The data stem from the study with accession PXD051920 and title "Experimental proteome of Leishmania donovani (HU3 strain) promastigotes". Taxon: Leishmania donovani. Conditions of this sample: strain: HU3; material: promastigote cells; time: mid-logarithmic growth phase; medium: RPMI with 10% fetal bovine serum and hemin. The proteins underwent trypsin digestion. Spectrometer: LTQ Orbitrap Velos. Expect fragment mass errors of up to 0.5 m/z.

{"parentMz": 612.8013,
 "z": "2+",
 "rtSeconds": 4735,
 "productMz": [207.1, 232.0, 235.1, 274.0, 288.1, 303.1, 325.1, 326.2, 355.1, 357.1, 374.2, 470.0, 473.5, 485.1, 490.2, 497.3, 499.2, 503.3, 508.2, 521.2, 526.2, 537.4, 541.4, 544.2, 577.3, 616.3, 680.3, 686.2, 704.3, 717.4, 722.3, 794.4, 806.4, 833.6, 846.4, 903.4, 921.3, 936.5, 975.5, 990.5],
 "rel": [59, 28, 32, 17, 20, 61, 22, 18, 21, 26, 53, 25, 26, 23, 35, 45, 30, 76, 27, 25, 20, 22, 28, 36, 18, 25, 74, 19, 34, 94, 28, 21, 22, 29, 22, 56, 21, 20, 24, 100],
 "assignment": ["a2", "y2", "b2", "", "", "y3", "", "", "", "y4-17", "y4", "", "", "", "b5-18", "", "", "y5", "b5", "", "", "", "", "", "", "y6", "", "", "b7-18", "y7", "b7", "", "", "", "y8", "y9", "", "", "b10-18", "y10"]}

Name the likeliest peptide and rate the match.
1. SFSGETLEAAGR [99%]

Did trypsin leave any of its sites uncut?
Missed sites: 0.

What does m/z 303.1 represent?
It is y3 at m/z 303.1: the last 3 residues (AGR), charge 1+.

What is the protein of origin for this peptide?
Kinesin motor domain family protein (CGC20_30980, A0A504X402), residues 1342 to 1353; it is shared, with other genes numbering 2.

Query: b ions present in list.
b2, b5 and b7.